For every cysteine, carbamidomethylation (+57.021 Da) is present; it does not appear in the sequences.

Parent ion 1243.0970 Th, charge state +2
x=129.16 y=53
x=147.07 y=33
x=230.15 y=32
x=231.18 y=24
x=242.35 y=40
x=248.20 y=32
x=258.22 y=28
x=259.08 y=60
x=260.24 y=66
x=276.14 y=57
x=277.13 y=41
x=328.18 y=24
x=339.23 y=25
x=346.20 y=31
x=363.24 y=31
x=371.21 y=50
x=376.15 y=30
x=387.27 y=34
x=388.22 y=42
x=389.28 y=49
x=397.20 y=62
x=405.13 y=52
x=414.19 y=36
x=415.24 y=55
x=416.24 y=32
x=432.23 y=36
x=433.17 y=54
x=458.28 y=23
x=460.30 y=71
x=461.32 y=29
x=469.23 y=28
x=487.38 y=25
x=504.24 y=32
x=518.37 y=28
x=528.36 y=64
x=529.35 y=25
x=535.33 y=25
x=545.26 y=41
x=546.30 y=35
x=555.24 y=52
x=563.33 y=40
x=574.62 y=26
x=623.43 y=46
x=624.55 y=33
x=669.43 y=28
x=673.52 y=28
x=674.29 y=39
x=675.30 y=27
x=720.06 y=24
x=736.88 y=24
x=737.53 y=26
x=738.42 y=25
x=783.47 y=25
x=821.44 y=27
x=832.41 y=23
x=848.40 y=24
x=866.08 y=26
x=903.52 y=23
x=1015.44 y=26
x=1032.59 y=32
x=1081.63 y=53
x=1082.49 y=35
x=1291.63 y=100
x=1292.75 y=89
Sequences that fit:
#1 QFSSLQM[+15.9949]EVQPLSQENYAELK, probability 0.99
PTMs: oxidation on M7 | Theoretical neutral mass: 2484.1843 Da | Mass error: -1.9 ppm | Bond coverage: 10 of 20 | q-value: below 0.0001 | Measured neutral mass: 2484.179 Da | Order taken from the database: Q1-F2, S4-L5, Q6-L12, S13-E15
Assignments: y11 or b11 at 1291.63; y4 at 460.30; y2 at 260.24; b2 at 276.14; b4-17 at 433.17; y1-18 at 129.16; y9 at 1081.63; y3 at 389.28; y5 at 623.43; b5-18 at 545.26; b5 at 563.33; b4-18 at 432.23; y9 isotope at 1082.49; y1 at 147.07; a2 at 248.20; b3 at 363.24; b3-17 at 346.20; y4 isotope at 461.32; b2-18 at 258.22; b7-17 at 821.44; y6 at 737.53; a5 at 535.33; y7-18 at 848.40

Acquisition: Conditions of this sample: organism: Salmonella enterica serovar Typhimurium; material: cells; medium: M9CA medium with glucose. Cleaved with trypsin. Spectra were acquired on Orbitrap Fusion Lumos. Fragment m/z values are accurate only to about 0.5.